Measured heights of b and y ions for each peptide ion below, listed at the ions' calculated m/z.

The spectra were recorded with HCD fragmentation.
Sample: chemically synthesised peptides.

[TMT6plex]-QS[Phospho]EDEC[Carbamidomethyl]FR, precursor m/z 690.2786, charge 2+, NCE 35
175.119   6499 (y1)
322.187   1700 (y2)
358.229   4800 (b1)
482.218   3899 (y3)
611.261   10000 (y4)
726.288   2700 (y5)
769.297   1700 (b4)
855.330   2500 (y6)

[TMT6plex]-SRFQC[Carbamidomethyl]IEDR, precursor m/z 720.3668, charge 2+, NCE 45
175.119   10000 (y1)
290.146   3501 (y2)
317.202   700 (b1)
374.719   300 (b4++)
419.188   400 (y3)
454.734   800 (b5++)
473.303   600 (b2)
484.219   100 (y7++)
532.273   400 (y4)
575.797   200 (b7++)
620.372   1200 (b3)
633.311   400 (b8++)
692.303   400 (y5)
748.430   500 (b4)
820.362   400 (y6)
908.461   200 (b5)
967.430   700 (y7)
1150.588   300 (b7)
1265.615   900 (b8)

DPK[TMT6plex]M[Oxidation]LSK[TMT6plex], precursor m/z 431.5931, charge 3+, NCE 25
213.087   700 (b2)
285.676   2600 (b3++)
288.700   100 (y3++)
359.194   5498 (b4++)
362.217   700 (y4++)
376.276   2600 (y1)
415.736   2400 (b5++)
459.252   300 (b6++)
463.308   10000 (y2)
540.846   1200 (y5++)
570.345   2300 (b3)
576.392   3601 (y3)
717.380   700 (b4)
723.427   700 (y4)

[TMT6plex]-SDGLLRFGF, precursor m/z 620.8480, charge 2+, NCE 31
166.086   800 (y1)
223.108   1100 (y2)
317.202   700 (b1)
370.176   700 (y3)
432.229   6001 (b2)
436.264   4299 (b6++)
489.251   600 (b3)
509.798   600 (b7++)
526.277   400 (y4)
538.309   1300 (b8++)
602.335   4500 (b4)
639.361   400 (y5)
715.419   2300 (b5)
752.445   100 (y6)
809.467   10000 (y7)
924.494   1300 (y8)

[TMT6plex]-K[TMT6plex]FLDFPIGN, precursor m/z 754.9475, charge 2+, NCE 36
133.061   200 (y1)
190.082   200 (y2)
303.166   200 (y3)
400.219   800 (y4)
481.807   10000 (b4++)
547.287   200 (y5)
555.342   4199 (b5++)
587.428   600 (b1)
603.868   3999 (b6++)
660.410   1200 (b7++)
688.921   600 (b8++)
734.497   400 (b2)
847.581   400 (b3)
962.608   3701 (b4)
1109.676   1400 (b5)

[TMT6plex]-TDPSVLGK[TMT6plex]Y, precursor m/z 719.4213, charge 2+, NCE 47
331.218   2400 (b1)
446.245   10000 (b2)
539.339   900 (y2)
543.298   500 (b3)
596.361   1700 (y3)
630.330   2700 (b4)
709.445   1000 (y4)
729.398   700 (b5)
808.513   300 (y5)
842.482   200 (b6)
895.545   200 (y6)
992.598   500 (y7)